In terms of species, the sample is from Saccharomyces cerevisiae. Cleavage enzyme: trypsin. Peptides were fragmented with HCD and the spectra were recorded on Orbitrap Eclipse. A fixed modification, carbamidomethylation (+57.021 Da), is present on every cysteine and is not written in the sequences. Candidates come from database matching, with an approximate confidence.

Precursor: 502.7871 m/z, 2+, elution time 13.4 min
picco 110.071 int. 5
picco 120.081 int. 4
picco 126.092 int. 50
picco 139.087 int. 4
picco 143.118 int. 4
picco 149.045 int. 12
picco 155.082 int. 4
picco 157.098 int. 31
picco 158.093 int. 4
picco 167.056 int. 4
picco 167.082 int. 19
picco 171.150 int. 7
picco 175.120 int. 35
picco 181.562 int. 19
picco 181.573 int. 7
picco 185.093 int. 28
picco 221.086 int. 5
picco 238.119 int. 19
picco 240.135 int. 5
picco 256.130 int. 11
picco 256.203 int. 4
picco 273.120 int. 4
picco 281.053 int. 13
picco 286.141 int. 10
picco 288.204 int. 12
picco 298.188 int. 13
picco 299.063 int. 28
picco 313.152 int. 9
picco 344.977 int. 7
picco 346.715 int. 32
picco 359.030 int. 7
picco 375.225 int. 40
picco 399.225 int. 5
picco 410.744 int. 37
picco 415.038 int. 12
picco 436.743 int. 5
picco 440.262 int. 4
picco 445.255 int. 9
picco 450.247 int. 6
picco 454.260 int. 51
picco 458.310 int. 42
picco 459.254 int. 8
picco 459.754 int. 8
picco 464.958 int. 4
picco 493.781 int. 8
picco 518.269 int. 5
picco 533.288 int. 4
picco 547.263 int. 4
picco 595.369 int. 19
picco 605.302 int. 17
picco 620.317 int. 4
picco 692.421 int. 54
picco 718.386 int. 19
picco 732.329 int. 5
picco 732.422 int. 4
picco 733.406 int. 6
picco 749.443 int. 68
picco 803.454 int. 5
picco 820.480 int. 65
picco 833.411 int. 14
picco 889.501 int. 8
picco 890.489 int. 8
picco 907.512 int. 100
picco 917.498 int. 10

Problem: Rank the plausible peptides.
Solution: PSAGPHK[Acetyl]LR - very high

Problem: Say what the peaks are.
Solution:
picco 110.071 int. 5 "immonium H"
picco 120.081 int. 4 "?"
picco 126.092 int. 50 "immonium K(ac)-NH3"
picco 139.087 int. 4 "?"
picco 143.118 int. 4 "immonium K(ac)"
picco 149.045 int. 12 "?"
picco 155.082 int. 4 "int. GP"
picco 157.098 int. 31 "a2"
picco 158.093 int. 4 "y1-NH3"
picco 167.056 int. 4 "?"
picco 167.082 int. 19 "b2-H2O"
picco 171.150 int. 7 "?"
picco 175.120 int. 35 "y1"
picco 181.562 int. 19 "?"
picco 181.573 int. 7 "?"
picco 185.093 int. 28 "b2"
picco 221.086 int. 5 "?"
picco 238.119 int. 19 "b3-H2O"
picco 240.135 int. 5 "?"
picco 256.130 int. 11 "b3"
picco 256.203 int. 4 "?"
picco 273.120 int. 4 "?"
picco 281.053 int. 13 "?"
picco 286.141 int. 10 "?"
picco 288.204 int. 12 "y2"
picco 298.188 int. 13 "y4++"
picco 299.063 int. 28 "?"
picco 313.152 int. 9 "b4"
picco 344.977 int. 7 "?"
picco 346.715 int. 32 "y5++"
picco 359.030 int. 7 "?"
picco 375.225 int. 40 "y6++"
picco 399.225 int. 5 "?"
picco 410.744 int. 37 "y7++"
picco 415.038 int. 12 "?"
picco 436.743 int. 5 "?"
picco 440.262 int. 4 "?"
picco 445.255 int. 9 "y8-H2O++"
picco 450.247 int. 6 "?"
picco 454.260 int. 51 "y8++"
picco 458.310 int. 42 "y3"
picco 459.254 int. 8 "?"
picco 459.754 int. 8 "?"
picco 464.958 int. 4 "?"
picco 493.781 int. 8 "prec-H2O++"
picco 518.269 int. 5 "?"
picco 533.288 int. 4 "?"
picco 547.263 int. 4 "b6"
picco 595.369 int. 19 "y4"
picco 605.302 int. 17 "?"
picco 620.317 int. 4 "?"
picco 692.421 int. 54 "y5"
picco 718.386 int. 19 "?"
picco 732.329 int. 5 "?"
picco 732.422 int. 4 "y6-NH3"
picco 733.406 int. 6 "?"
picco 749.443 int. 68 "y6"
picco 803.454 int. 5 "y7-NH3"
picco 820.480 int. 65 "y7"
picco 833.411 int. 14 "?"
picco 889.501 int. 8 "y8-H2O"
picco 890.489 int. 8 "y8-NH3"
picco 907.512 int. 100 "y8"
picco 917.498 int. 10 "?"

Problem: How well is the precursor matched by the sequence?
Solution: The calculated m/z equals 502.7854; accordingly, the error equals +3.3 ppm.